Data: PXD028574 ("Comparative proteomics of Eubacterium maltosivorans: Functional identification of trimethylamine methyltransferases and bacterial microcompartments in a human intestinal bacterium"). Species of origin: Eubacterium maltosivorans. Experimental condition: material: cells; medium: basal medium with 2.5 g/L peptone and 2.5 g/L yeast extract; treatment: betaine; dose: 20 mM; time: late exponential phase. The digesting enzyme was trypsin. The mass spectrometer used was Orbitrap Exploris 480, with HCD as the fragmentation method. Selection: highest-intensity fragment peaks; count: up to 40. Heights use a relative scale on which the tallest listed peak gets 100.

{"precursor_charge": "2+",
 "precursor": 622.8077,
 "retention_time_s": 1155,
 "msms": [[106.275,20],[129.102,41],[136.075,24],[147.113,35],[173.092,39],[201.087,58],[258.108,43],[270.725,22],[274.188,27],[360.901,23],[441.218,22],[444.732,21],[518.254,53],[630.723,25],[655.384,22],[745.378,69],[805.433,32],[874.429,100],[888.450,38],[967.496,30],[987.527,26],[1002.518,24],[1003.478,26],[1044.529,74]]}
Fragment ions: a_2 = 173.092 | b_2 = 201.087 | b_3 = 258.108 | y_2 = 274.188 | y_4 = 518.254 | y_6 = 745.378 | y_7 = 874.429 | y_8 = 987.527 | y_9 = 1044.529
Shortlist:
#1 AEGLENIDEVR (0.99)
Modifications: none; Calculated mass: 1243.6044 Da; Precursor mass error: -2.9 ppm; Protein's organism: Eubacterium maltosivorans